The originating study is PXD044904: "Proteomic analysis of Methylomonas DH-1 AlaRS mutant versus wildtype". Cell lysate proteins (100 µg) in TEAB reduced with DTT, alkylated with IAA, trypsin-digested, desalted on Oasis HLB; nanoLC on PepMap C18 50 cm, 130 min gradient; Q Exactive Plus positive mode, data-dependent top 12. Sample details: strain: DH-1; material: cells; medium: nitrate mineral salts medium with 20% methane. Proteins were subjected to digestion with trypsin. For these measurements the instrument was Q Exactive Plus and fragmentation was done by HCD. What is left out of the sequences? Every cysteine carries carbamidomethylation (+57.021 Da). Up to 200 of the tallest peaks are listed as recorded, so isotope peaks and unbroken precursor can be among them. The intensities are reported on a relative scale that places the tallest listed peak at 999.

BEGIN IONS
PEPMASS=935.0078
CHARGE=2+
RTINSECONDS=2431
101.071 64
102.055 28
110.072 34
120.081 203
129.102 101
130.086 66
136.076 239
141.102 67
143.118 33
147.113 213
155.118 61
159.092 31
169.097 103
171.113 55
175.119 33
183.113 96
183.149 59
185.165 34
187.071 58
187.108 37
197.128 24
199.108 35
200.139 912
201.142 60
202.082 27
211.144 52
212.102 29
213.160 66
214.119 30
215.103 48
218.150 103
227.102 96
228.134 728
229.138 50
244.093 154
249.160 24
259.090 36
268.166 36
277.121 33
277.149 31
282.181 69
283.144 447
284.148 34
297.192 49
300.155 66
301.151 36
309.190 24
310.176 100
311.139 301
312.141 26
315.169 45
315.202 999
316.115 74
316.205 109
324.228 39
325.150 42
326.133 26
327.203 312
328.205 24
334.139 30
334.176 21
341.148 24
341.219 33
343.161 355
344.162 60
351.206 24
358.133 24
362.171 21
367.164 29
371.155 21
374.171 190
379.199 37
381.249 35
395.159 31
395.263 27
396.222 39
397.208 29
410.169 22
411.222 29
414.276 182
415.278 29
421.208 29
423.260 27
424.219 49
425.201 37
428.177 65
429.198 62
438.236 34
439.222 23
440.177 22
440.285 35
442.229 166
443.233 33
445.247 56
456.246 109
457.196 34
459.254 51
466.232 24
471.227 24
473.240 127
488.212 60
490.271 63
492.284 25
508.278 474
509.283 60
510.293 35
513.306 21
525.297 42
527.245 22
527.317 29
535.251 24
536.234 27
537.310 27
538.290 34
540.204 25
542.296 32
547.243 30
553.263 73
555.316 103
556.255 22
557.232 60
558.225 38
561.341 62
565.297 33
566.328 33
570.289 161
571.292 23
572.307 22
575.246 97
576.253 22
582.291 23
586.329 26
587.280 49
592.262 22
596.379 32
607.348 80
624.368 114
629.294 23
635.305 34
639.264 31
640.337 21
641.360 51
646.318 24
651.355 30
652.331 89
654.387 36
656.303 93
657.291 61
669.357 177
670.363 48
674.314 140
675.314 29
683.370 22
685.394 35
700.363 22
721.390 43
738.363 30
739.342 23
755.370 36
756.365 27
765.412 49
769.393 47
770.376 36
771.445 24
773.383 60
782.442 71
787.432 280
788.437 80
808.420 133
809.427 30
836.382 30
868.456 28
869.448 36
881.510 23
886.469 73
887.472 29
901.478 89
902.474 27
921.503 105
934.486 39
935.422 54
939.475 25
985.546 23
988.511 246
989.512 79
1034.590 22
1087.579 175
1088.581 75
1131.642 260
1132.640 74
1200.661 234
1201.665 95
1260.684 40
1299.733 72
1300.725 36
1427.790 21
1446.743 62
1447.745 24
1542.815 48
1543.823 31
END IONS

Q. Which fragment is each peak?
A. y1 +K 147.113, y2 +A 218.150, y3 +P 315.202, y5 +FV 561.341, y7 +PE 787.432, y8 +N 901.478, y9 +S 988.511, y10 +V 1087.579, y11 +L 1200.661, y12 +V 1299.733, y13 +Q 1427.790, y14 +D 1542.815, b2 +NI 228.134, b3 +V 327.203, b4 +D 442.229, b5 +Q 570.289, b6 +V 669.357, b7 +L 782.442, b8 +V 881.510, y1-H2O 129.102, y1-NH3 130.086, y3-H2O 297.192, y12-H2O++ 641.360, b3-H2O 309.190, b3-NH3 310.176, b4-H2O 424.219, b4-NH3 425.201, b5-NH3 553.263, b6-NH3 652.331, b7-NH3 765.412, a2 200.139, a5 542.296, int. PA-CO 141.102, int. PA 169.097, int. IV-CO 185.165, int. VS 187.108, int. VP 197.128, int. PE-CO 199.108, int. SN 202.082, int. NP 212.102, int. IV 213.160, int. VD 215.103, int. PE 227.102, int. DQ 244.093, int. VPA 268.166, int. VSN 301.151, int. NPE 341.148, int. QVL 341.219, int. VDQ 343.161, int. PEF 374.171, int. SNPE 428.177, int. QVLV 440.285, int. IVDQ 456.246, int. PEFV 473.240, int. NPEF 488.212, imm(Q) 101.071, imm(E) 102.055, imm(F) 120.081, a2 isotope 201.142, b2 isotope 229.138, y3 isotope 316.205, b3 isotope 328.205, int. VDQ isotope 344.162, b4 isotope 443.233, b5 isotope 571.292, b6 isotope 670.363, y7 isotope 788.437, y8 isotope 902.474, y9 isotope 989.512, y10 isotope 1088.581, y11 isotope 1201.665, y12 isotope 1300.725, y14 isotope 1543.823

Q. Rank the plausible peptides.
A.
1. NIVDQVLVSNPEFVPAK (prob. 0.99)